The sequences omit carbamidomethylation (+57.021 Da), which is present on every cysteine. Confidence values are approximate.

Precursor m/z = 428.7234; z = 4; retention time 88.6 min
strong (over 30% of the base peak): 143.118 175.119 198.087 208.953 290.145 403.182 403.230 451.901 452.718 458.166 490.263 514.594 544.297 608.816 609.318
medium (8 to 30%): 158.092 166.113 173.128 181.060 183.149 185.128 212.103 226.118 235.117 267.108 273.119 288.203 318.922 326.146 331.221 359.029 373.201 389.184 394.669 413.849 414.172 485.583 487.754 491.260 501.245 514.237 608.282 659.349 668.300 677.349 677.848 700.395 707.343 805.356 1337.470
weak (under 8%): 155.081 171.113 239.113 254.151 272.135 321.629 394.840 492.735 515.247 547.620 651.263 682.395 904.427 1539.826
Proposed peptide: AVSTHQ(deam)ITQLEGDRR (0.99)
PTMs: deamidation on Q6 | Calculated monoisotopic mass: 1710.8649 Da | From protein: Syntaxin-8 (STX8, Q9UNK0) | Location: 65-79
Annotated peaks: 143.118 [a2]; 158.092 [y1-17]; 166.113 [y2^2]; 171.113 [b2]; 175.119 [y1]; 326.146 [int(STH)]; 331.221 [y2]; 373.201 [y6^2]; 451.901 [y11^3]; 485.583 [y12^3]; 487.754 [y8^2]; 514.594 [y13^3]; 544.297 [y9^2]; 547.620 [y14^3]; 608.816 [y10^2]; 609.318 [y10^2 isotope]; 677.349 [y11^2]; 677.848 [y11^2 isotope]

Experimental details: Derived from Homo sapiens. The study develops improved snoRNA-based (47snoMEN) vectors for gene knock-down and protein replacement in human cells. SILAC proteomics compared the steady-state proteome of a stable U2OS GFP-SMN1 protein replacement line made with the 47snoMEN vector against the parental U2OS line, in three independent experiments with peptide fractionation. The enzyme used for digestion was trypsin. Fragmentation = HCD.